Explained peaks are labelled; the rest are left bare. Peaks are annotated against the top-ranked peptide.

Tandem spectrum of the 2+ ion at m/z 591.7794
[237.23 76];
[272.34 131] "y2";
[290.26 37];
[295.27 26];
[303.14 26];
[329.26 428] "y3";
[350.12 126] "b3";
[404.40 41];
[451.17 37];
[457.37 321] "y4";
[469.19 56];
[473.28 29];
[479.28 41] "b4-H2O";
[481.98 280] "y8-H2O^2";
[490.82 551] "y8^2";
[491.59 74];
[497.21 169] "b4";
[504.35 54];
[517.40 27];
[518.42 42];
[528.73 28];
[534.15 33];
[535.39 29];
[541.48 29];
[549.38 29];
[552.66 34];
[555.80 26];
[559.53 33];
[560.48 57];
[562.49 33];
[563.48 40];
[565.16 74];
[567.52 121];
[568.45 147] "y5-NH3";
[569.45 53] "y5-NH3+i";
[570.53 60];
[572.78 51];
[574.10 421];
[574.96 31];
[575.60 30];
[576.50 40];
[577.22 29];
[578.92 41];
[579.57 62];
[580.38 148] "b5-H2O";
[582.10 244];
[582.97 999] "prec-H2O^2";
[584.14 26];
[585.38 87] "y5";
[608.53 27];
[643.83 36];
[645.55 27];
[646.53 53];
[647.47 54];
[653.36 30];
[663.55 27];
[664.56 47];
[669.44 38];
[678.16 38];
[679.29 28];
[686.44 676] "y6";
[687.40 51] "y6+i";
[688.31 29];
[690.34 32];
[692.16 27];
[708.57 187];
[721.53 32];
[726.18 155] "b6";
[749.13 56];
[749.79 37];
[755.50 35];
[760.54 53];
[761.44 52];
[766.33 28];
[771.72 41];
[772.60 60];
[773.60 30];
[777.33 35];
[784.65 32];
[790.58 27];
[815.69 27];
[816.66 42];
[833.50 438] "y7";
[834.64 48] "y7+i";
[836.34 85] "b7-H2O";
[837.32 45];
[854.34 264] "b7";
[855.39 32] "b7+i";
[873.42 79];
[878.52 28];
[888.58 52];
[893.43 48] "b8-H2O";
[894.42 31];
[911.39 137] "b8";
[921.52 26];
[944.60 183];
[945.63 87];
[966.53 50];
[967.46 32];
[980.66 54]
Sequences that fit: {"SDFFTQQGPR": 0.99}
Modified residues: none | Cleavages seen: 7 of 9 | Observed mass: 1181.544 Da | Residues whose order the peaks leave open: S1-D2, P9-R10

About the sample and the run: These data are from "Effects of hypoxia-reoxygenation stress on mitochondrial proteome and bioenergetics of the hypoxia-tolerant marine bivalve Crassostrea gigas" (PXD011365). The sample is from Magallana gigas. The sample: material: gill mitochondria. Enzyme used for proteolysis: trypsin. The data were collected using CID fragmentation. MS2 resolution: low (0.5 m/z tolerance).